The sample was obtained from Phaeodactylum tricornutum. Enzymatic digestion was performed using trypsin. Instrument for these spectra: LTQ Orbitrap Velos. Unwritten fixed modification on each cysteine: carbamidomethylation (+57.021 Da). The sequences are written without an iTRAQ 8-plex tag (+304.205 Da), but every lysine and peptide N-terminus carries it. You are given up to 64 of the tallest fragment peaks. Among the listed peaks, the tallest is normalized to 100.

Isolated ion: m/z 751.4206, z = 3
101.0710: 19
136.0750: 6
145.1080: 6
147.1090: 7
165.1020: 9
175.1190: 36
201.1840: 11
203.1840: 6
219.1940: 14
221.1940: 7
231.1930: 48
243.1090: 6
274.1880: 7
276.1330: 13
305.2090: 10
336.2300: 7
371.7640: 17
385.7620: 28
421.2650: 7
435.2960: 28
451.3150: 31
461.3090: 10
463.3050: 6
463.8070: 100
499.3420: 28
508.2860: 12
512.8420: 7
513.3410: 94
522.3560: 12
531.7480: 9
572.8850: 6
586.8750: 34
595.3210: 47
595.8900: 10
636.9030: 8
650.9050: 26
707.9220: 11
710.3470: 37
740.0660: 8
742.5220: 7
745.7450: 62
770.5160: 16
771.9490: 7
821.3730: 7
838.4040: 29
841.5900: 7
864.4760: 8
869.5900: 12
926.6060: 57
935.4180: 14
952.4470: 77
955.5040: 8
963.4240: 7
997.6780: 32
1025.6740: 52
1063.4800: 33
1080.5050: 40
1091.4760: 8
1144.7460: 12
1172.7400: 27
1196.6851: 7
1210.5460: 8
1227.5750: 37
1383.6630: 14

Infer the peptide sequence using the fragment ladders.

The precursor at m/z 751.4206, charge 3+, has a neutral mass of 2251.240 Da.

y ladder from the C-terminus, baseline water + proton = 19.018:
y1 175.1190: +156.1012 = R
y2 274.1880: +99.0690 = V
y4 508.2860: +234.0980 = a gap consistent with A + Y, or F + S, or H + P
y5 595.3210: +87.0350 = S
y6 710.3470: +115.0260 = D
y7 838.4040: +128.0570 = Q
y8 952.4470: +114.0430 = N
y9 1080.5050: +128.0580 = Q
y10 1227.5750: +147.0700 = F
y 1383.6630: +156.0880 = a gap consistent with R, or G + V
Step from the last y ion to MH+: 868.58 = an unassigned stretch

b-ion ladder, read starting at the N-terminus, from a single proton (1.007):
b1 461.3090: +460.3017 = R with the terminal +304.21
b 770.5160: +309.2070 = an unassigned stretch
b 869.5900: +99.0740 = V
b 926.6060: +57.0160 = G
b 1025.6740: +99.0680 = V
b 1172.7400: +147.0660 = F

Putting the steps together: R[gap 309.2070]VGVFQNQDS[gap 234.0980]VR. This is not a full sequence.

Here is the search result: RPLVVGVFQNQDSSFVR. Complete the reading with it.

The gap of 309.2070 is PLV, calculated 309.205.
The gap of 234.0980 is SF, calculated 234.100.
Its calculated mass is 2251.238 Da, and the precursor gives 2251.240.

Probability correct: 99%
Marked peaks: 463.8070 (b6²⁺) | 513.3410 (b7²⁺) | 952.4470 (y8) | 745.7450 (prec-NH3³⁺) | 926.6060 (b6) | 1025.6740 (b7) | 595.3210 (y5) | 1080.5050 (y9) | 710.3470 (y6) | 1227.5750 (y10) | 175.1190 (y1) | 586.8750 (b8²⁺) | 1063.4800 (y9-NH3) | 997.6780 (a7) | 838.4040 (y7) | 435.2960 (b5²⁺) | 385.7620 (b4²⁺) | 1172.7400 (b8) | 650.9050 (b9²⁺) | 101.0710 (imm(Q)) | 770.5160 (b4) | 935.4180 (y8-NH3) | 1383.6630 (y12) | 276.1330 (int FQ) | 869.5900 (b5) | 508.2860 (y4) | 1144.7460 (a8) | 707.9220 (b10²⁺) | 461.3090 (b1) | 531.7480 (y9-H2O²⁺) | 864.4760 (b13-NH3²⁺) | 1210.5460 (y10-NH3) | 841.5900 (a5) | 742.5220 (a4) | 336.2300 (b3²⁺) | 771.9490 (b11²⁺) | 821.3730 (y7-NH3) | 274.1880 (y2) | 243.1090 (int QN)